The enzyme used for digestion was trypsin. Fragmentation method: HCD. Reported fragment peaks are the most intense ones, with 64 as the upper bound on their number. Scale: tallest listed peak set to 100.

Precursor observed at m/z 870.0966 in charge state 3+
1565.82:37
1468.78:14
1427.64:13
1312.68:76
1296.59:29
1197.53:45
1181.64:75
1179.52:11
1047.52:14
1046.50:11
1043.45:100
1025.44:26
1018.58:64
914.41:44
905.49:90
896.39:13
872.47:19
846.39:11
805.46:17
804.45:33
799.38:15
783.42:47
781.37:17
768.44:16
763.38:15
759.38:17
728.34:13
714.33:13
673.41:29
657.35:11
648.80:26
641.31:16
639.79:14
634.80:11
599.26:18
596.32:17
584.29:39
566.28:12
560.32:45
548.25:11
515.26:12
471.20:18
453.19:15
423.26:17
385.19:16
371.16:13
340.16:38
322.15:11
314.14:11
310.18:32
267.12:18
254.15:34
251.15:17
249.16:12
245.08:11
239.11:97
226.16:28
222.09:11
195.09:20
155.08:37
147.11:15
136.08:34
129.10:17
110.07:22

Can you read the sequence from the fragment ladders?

The 3+ precursor at m/z 870.0966 corresponds to a neutral mass of 2607.268 Da.

y ions read from the C-terminal end; the starting point is water plus a proton (19.018):
y1 147.11: +128.09 = K
y2 310.18: +163.07 = Y
y3 423.26: +113.08 = L/I
y4 560.32: +137.06 = H
y5 673.41: +113.09 = L/I
y6 804.45: +131.04 = M
y7 905.49: +101.04 = T
y8 1018.58: +113.09 = L/I
y9 1181.64: +163.06 = Y
y10 1312.68: +131.04 = M
y ion 1468.78: +156.10 = a gap (could be R, or G + V, in either order)
y ion 1565.82: +97.04 = P
From the last y ion to the intact peptide (MH+): 1042.46 = an unassigned stretch

From a start of one proton (1.007), the b ions read from the N-terminal end:
b2 239.11: +238.10 = a gap (could be H + T, in either order)
b3 340.16: +101.05 = T
b4 471.20: +131.04 = M
b5 584.29: +113.09 = L/I
b6 641.31: +57.02 = G
b7 728.34: +87.03 = S
b8 799.38: +71.04 = A
b9 914.41: +115.03 = D
b10 1043.45: +129.04 = E
b12 1197.53: +154.08 = a gap (could be G + P, in either order)
b13 1296.59: +99.06 = V
b14 1427.64: +131.05 = M

Between the cleavages of b 1197.53 and y 1468.78, by the precursor mass: 57.03 = G

The steps fix [238.10 Da]TMLGSADEPGVMYLTMLHLYK, where a mass stands for residues that they leave open. Leu and Ile weigh the same, so both are written L.

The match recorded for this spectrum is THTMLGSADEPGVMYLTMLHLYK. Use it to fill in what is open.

Gap 238.10 -> TH (238.107)
Calculated mass 2607.254 Da; observed 2607.268 Da.

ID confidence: almost certain
Ion assignments: 110.07 Imm-H | 129.10 y1-H2O | 136.08 Imm-Y | 147.11 y1 | 155.08 int. PG | 239.11 b2 | 245.08 int. DE | 251.15 int. LH | 254.15 int. PGV | 310.18 y2 | 322.15 b3-H2O | 340.16 b3 | 385.19 int. PGVM | 423.26 y3 | 453.19 b4-H2O | 471.20 b4 | 548.25 int. PGVMY | 560.32 y4 | 566.28 b5-H2O | 584.29 b5 | 599.26 b12²⁺ | 639.79 b13-H2O²⁺ | 641.31 b6 | 648.80 b13²⁺ | 673.41 y5 | 728.34 b7 | 781.37 b8-H2O | 783.42 y13²⁺ | 799.38 b8 | 804.45 y6 | 896.39 b9-H2O | 905.49 y7 | 914.41 b9 | 1018.58 y8 | 1025.44 b10-H2O | 1043.45 b10 | 1179.52 b12-H2O | 1181.64 y9 | 1197.53 b12 | 1296.59 b13 | 1312.68 y10 | 1427.64 b14 | 1468.78 y12 | 1565.82 y13